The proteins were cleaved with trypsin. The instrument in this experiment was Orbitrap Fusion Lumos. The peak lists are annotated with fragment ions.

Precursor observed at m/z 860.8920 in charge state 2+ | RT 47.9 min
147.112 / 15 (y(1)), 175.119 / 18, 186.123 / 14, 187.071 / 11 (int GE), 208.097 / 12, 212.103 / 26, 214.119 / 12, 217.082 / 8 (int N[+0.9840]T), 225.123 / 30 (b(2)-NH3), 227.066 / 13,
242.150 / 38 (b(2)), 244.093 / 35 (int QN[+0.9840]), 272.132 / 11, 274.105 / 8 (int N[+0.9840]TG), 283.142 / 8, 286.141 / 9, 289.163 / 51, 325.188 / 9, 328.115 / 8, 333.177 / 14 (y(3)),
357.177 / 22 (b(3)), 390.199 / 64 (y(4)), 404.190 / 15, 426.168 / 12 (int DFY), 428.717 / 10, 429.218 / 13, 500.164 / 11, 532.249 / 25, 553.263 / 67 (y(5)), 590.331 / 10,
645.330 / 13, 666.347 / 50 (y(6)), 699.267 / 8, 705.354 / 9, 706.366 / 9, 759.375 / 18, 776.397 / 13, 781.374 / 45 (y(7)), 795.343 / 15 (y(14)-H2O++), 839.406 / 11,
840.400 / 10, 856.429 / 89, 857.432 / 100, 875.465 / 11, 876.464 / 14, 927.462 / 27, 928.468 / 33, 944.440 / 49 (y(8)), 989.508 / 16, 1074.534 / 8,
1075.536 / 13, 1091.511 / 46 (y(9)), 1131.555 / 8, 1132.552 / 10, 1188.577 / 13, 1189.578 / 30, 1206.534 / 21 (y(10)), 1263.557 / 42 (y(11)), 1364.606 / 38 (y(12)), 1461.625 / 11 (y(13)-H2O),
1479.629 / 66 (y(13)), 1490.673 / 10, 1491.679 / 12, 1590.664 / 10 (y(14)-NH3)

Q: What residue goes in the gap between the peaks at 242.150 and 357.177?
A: Difference 115.027, in line with asparagine (N) with deamidation (residue mass 115.027).

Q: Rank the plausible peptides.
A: IQN[+0.9840]TGDFYDLYGGEK
Reliability: 0.99

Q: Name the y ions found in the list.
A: y1, y3, y4, y5, y6, y7, y8, y9, y10, y11, y12 and y13.

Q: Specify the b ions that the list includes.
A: b2 and b3.

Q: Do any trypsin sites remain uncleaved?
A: The peptide contains none.

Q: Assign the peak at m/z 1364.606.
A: The signal at m/z 1364.606 is annotated y(12): the last 12 residues (TGDFYDLYGGEK), charge 1+.